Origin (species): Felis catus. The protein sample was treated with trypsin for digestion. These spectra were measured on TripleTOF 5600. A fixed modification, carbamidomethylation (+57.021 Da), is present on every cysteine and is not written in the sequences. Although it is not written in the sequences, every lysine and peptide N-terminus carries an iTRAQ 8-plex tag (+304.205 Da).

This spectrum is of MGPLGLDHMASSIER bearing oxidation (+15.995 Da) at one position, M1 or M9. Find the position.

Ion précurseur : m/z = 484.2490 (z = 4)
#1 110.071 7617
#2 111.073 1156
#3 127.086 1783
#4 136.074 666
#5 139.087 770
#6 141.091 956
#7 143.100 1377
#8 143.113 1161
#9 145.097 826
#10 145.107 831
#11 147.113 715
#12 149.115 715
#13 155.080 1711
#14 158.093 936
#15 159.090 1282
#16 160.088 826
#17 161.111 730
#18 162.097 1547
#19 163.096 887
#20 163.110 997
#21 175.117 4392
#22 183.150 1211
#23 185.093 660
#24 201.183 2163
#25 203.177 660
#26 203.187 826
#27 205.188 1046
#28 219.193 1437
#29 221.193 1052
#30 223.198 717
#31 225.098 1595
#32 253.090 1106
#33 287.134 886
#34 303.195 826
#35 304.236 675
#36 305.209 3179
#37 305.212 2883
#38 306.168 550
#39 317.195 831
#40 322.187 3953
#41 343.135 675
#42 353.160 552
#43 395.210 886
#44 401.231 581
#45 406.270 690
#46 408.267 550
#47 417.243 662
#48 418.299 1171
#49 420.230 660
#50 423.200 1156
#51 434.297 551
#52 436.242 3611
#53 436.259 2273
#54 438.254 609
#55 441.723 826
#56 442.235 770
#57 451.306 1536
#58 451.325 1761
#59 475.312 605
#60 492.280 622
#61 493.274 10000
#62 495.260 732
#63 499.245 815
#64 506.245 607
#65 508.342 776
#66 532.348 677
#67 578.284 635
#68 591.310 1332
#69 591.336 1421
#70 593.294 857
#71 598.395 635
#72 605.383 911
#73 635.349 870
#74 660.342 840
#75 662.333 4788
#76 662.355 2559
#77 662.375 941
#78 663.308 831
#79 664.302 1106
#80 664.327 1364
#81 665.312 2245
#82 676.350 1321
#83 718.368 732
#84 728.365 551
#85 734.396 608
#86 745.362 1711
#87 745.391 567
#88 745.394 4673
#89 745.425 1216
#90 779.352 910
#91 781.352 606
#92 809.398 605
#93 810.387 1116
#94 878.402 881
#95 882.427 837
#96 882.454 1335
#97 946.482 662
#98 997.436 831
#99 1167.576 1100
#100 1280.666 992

A fit to b1 at 436.259, b2 at 493.274 and y7 at 809.398 is obtained with M9 and not with M1. The peptide is MGPLGLDHM[Oxidation]ASSIER; the site is M9.

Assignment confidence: 99%
Ions assigned:
493.274,b2
110.071,Imm-H
175.117,y1
305.212,cleaved tag
662.355,y6
436.259,b1
664.327,y12-NH3++
591.310,y5
111.073,Imm-H isotope
423.200,internal-GLDH
1167.576,y11-CH4SO
1280.666,y12-CH4SO
158.093,y1-NH3
287.134,y2-NH3
417.243,y3
809.398,y7